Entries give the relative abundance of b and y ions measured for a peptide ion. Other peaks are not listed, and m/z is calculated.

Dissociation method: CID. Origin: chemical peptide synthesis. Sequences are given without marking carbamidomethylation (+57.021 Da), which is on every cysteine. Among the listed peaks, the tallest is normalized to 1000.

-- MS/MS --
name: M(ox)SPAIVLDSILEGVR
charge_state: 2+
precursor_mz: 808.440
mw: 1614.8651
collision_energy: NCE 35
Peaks
1) 1100.631 = 1000 y10
2) 1001.563 = 828 y9
3) 691.406 = 811 y13(2+)
4) 888.479 = 482 y8
5) 1381.805 = 284 y13
6) 773.452 = 244 y7
7) 573.336 = 233 y5
8) 516.249 = 193 b5
9) 1213.715 = 188 y11
10) 615.317 = 181 b6
11) 460.251 = 177 y4
12) 331.209 = 140 y3
13) 1285.671 = 126 b12
14) 728.401 = 122 b7
15) 1441.761 = 113 b14
16) 1156.628 = 99 b11
17) 403.165 = 84 b4
18) 843.428 = 84 b8
19) 686.420 = 76 y6
20) 1043.544 = 59 b10
21) 1284.752 = 42 y12
22) 930.460 = 31 b9
23) 1342.692 = 18 b13
24) 332.127 = 18 b3
25) 235.075 = 17 b2
26) 734.922 = 11 y14(2+)
27) 274.187 = 11 y2
28) 1468.837 = 9 y14
29) 607.361 = 7 y11(2+)
30) 550.819 = 2 y10(2+)
31) 501.285 = 2 y9(2+)
32) 387.229 = 1 y7(2+)

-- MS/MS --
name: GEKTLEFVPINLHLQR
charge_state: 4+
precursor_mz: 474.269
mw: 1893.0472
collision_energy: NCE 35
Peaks
1) 495.796 = 1000 y8(2+)
2) 330.866 = 228 y8(3+)
3) 452.742 = 219 b8(2+)
4) 618.864 = 62 y10(2+)
5) 805.409 = 54 b7
6) 412.912 = 39 y10(3+)
7) 545.330 = 37 y9(2+)
8) 403.208 = 32 b7(2+)
9) 455.926 = 28 y11(3+)
10) 904.477 = 28 b8
11) 329.674 = 24 b6(2+)
12) 570.002 = 21 y14(3+)
13) 658.341 = 20 b6
14) 363.889 = 18 y9(3+)
15) 315.166 = 15 b3
16) 447.269 = 8 y7(2+)
17) 187.071 = 6 b2
18) 390.727 = 6 y6(2+)
19) 529.298 = 5 b5
20) 683.385 = 4 y11(2+)
21) 416.214 = 4 b4
22) 416.262 = 4 y3
23) 780.448 = 3 y6
24) 501.269 = 3 b9(2+)
25) 573.986 = 3 b15(3+)
26) 671.374 = 3 b12(2+)
27) 298.515 = 2 y7(3+)
28) 613.016 = 2 y15(3+)
29) 185.112 = 2 y4(3+)
30) 527.303 = 2 y13(3+)
31) 277.164 = 2 y4(2+)
32) 260.821 = 2 y6(3+)
33) 614.832 = 1 b11(2+)
34) 303.178 = 1 y2
35) 175.119 = 1 y1
36) 531.300 = 1 b14(3+)
37) 666.405 = 1 y5
38) 158.087 = 1 b3(2+)
39) 333.706 = 1 y5(2+)
40) 796.446 = 1 b14(2+)
41) 265.153 = 1 b5(2+)

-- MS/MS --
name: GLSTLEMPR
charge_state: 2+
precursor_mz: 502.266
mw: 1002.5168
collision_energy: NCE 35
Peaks
1) 532.255 = 1000 y4
2) 472.277 = 381 b5
3) 417.213 = 380 y7(2+)
4) 833.419 = 330 y7
5) 403.212 = 314 y3
6) 272.172 = 273 y2
7) 645.339 = 263 y5
8) 732.360 = 185 b7
9) 601.319 = 157 b6
10) 746.387 = 136 y6
11) 359.193 = 62 b4
12) 171.113 = 62 b2
13) 258.145 = 61 b3
14) 175.119 = 41 y1
15) 829.412 = 26 b8
16) 323.173 = 26 y5(2+)

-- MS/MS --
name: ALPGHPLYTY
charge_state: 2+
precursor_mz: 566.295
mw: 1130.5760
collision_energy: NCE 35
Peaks
1) 474.235 = 1000 y8(2+)
2) 947.462 = 172 y8
3) 475.758 = 62 b9(2+)
4) 476.262 = 62 b5
5) 849.462 = 48 b8
6) 950.509 = 37 b9
7) 283.129 = 37 y2
8) 185.128 = 24 b2
9) 850.409 = 22 y7
10) 656.329 = 20 y5
11) 182.081 = 19 y1
12) 446.192 = 15 y3
13) 686.398 = 13 b7
14) 530.777 = 9 y9(2+)
15) 282.181 = 2 b3
16) 793.388 = 2 y6
17) 339.203 = 1 b4
18) 425.235 = 1 b8(2+)
19) 425.708 = 1 y7(2+)
20) 397.198 = 1 y6(2+)
21) 559.276 = 1 y4
22) 573.314 = 1 b6
23) 1060.546 = 1 y9

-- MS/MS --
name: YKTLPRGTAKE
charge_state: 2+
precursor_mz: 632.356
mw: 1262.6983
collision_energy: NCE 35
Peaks
1) 972.547 = 1000 y9
2) 558.830 = 806 b10(2+)
3) 758.416 = 746 y7
4) 292.166 = 550 b2
5) 871.500 = 373 y8
6) 486.777 = 199 y9(2+)
7) 759.451 = 198 b6
8) 393.213 = 155 b3
9) 988.557 = 145 b9
10) 550.825 = 127 y10(2+)
11) 506.297 = 121 b4
12) 276.155 = 101 y2
13) 331.185 = 65 y6(2+)
14) 661.363 = 53 y6
15) 505.262 = 46 y5
16) 494.782 = 27 b9(2+)
17) 917.520 = 22 b8
18) 816.473 = 17 b7
19) 448.240 = 13 y4
20) 1100.642 = 9 y10
21) 1116.652 = 5 b10
22) 408.740 = 4 b7(2+)

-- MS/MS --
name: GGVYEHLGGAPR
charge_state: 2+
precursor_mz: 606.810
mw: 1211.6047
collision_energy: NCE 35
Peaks
1) 457.252 = 1000 y5
2) 707.395 = 783 y7
3) 756.367 = 668 b7
4) 570.336 = 605 y6
5) 836.437 = 465 y8
6) 500.254 = 390 y9(2+)
7) 643.283 = 243 b6
8) 941.448 = 218 b10
9) 400.230 = 205 y4
10) 549.788 = 201 y10(2+)
11) 354.201 = 201 y7(2+)
12) 272.172 = 187 y2
13) 999.501 = 179 y9
14) 578.299 = 115 y11(2+)
15) 813.389 = 88 b8
16) 214.119 = 81 b3
17) 506.225 = 68 b5
18) 407.198 = 67 b8(2+)
19) 343.209 = 63 y3
20) 418.722 = 59 y8(2+)
21) 870.410 = 45 b9
22) 377.182 = 44 b4
23) 1038.500 = 41 b11
24) 175.119 = 28 y1
25) 322.145 = 20 b6(2+)
26) 519.754 = 7 b11(2+)
27) 1098.569 = 7 y10
28) 471.227 = 5 b10(2+)

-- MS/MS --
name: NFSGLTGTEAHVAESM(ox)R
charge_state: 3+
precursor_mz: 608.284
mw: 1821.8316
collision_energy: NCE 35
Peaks
1) 781.367 = 1000 y15(2+)
2) 737.851 = 371 y14(2+)
3) 652.799 = 166 y12(2+)
4) 262.119 = 104 b2
5) 602.275 = 101 y11(2+)
6) 573.764 = 62 y10(2+)
7) 709.341 = 52 y13(2+)
8) 519.256 = 27 b5
9) 458.719 = 21 y8(2+)
10) 643.312 = 20 b13(2+)
11) 349.151 = 19 b3
12) 523.240 = 17 y9(2+)
13) 620.304 = 13 b6
14) 409.186 = 11 y3
15) 538.229 = 9 y4
16) 708.334 = 9 y6
17) 423.200 = 6 y7(2+)
18) 558.259 = 6 b11(2+)
19) 854.902 = 6 y16(2+)
20) 609.266 = 4 y5
21) 845.393 = 4 y7
22) 406.172 = 4 b4
23) 175.119 = 4 y1
24) 322.154 = 4 y2
25) 677.325 = 3 b7
26) 916.431 = 3 y8
27) 778.373 = 3 b8
28) 707.833 = 2 b14(2+)
29) 751.350 = 2 b15(2+)
30) 907.416 = 2 b9
31) 1045.473 = 1 y9
32) 305.137 = 1 y5(2+)
33) 978.453 = 1 b10
34) 1203.542 = 1 y11
35) 1304.590 = 1 y12
36) 1146.521 = 1 y10
37) 1285.617 = 1 b13

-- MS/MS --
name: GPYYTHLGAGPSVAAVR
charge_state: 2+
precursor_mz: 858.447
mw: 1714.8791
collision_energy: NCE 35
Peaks
1) 884.495 = 1000 y10
2) 832.399 = 565 b7
3) 756.436 = 449 y8
4) 997.579 = 372 y11
5) 960.457 = 292 b9
6) 1134.638 = 266 y12
7) 699.415 = 254 y7
8) 699.878 = 254 y14(2+)
9) 827.473 = 207 y9
10) 719.315 = 146 b6
11) 1235.686 = 145 y13
12) 1017.479 = 112 b10
13) 889.420 = 80 b8
14) 567.823 = 69 y12(2+)
15) 618.346 = 62 y13(2+)
16) 1541.775 = 50 b16
17) 1300.632 = 45 b13
18) 416.262 = 39 y4
19) 1398.749 = 35 y14
20) 1371.669 = 30 b14
21) 829.936 = 29 y16(2+)
22) 582.256 = 23 b5
23) 515.330 = 20 y5
24) 481.208 = 16 b4
25) 318.145 = 14 b3
26) 1442.706 = 14 b15
27) 345.224 = 14 y3
28) 509.243 = 13 b10(2+)
29) 1561.812 = 9 y15
30) 721.857 = 6 b15(2+)
31) 1201.564 = 5 b12
32) 602.362 = 4 y6
33) 274.187 = 4 y2
34) 1114.532 = 4 b11
35) 771.391 = 4 b16(2+)
36) 686.338 = 3 b14(2+)
37) 499.293 = 2 y11(2+)
38) 601.285 = 1 b12(2+)
39) 442.751 = 1 y10(2+)
40) 445.214 = 1 b8(2+)

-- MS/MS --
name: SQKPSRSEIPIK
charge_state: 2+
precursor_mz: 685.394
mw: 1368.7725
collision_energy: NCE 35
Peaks
1) 1013.537 = 1000 b9
2) 900.453 = 524 b8
3) 357.250 = 508 y3
4) 1026.594 = 429 y9
5) 555.799 = 367 b10(2+)
6) 470.334 = 334 y4
7) 612.341 = 285 b11(2+)
8) 577.848 = 184 y10(2+)
9) 1223.674 = 159 b11
10) 599.376 = 73 y5
11) 507.272 = 68 b9(2+)
12) 216.098 = 41 b2
13) 1154.689 = 36 y10
14) 842.509 = 33 y7
15) 450.730 = 24 b8(2+)
16) 513.801 = 21 y9(2+)
17) 1110.590 = 20 b10
18) 771.411 = 18 b7
19) 260.197 = 16 y2
20) 929.541 = 15 y8
21) 344.193 = 15 b3
22) 441.246 = 11 b4
23) 386.209 = 11 b7(2+)
24) 528.278 = 9 b5
25) 465.274 = 2 y8(2+)

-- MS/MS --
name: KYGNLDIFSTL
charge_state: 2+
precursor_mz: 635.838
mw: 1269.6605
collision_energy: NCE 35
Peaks
1) 804.425 = 1000 b7
2) 951.493 = 958 b8
3) 1038.526 = 702 b9
4) 570.290 = 521 b10(2+)
5) 467.250 = 455 y4
6) 576.314 = 377 b5
7) 233.150 = 311 y2
8) 320.182 = 262 y3
9) 695.361 = 213 y6
10) 691.341 = 201 b6
11) 1139.573 = 193 b10
12) 580.334 = 144 y5
13) 463.230 = 68 b4
14) 979.509 = 49 y9
15) 476.250 = 49 b8(2+)
16) 808.445 = 45 y7
17) 292.166 = 21 b2
18) 922.488 = 11 y8
19) 1142.573 = 6 y10
20) 349.187 = 6 b3
21) 346.174 = 1 b6(2+)
22) 288.661 = 1 b5(2+)

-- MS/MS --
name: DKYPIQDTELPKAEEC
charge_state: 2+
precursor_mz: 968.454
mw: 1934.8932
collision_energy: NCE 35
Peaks
1) 733.319 = 1000 y6
2) 1529.715 = 851 y13
3) 846.403 = 670 y7
4) 846.893 = 670 y14(2+)
5) 1203.589 = 646 b10
6) 910.940 = 482 y15(2+)
7) 1076.493 = 347 y9
8) 860.415 = 241 b7
9) 879.433 = 228 b15(2+)
10) 1191.520 = 212 y10
11) 407.193 = 195 b3
12) 765.361 = 154 y13(2+)
13) 1090.505 = 139 b9
14) 814.912 = 136 b14(2+)
15) 1319.578 = 109 y11
16) 617.329 = 94 b5
17) 1428.737 = 91 b12
18) 1692.779 = 84 y14
19) 745.388 = 80 b6
20) 1499.774 = 60 b13
21) 1628.817 = 58 b14
22) 636.266 = 49 y5
23) 1432.662 = 38 y12
24) 975.445 = 37 y8
25) 508.171 = 36 y4
26) 750.391 = 36 b13(2+)
27) 1300.642 = 27 b11
28) 308.091 = 19 y2
29) 437.134 = 13 y3
30) 714.872 = 13 b12(2+)
31) 1757.859 = 9 b15
32) 660.293 = 8 y11(2+)
33) 504.245 = 6 b4
34) 596.264 = 4 y10(2+)
35) 602.298 = 3 b10(2+)
36) 961.463 = 2 b8
37) 488.226 = 2 y8(2+)
38) 481.235 = 1 b8(2+)
39) 1820.874 = 1 y15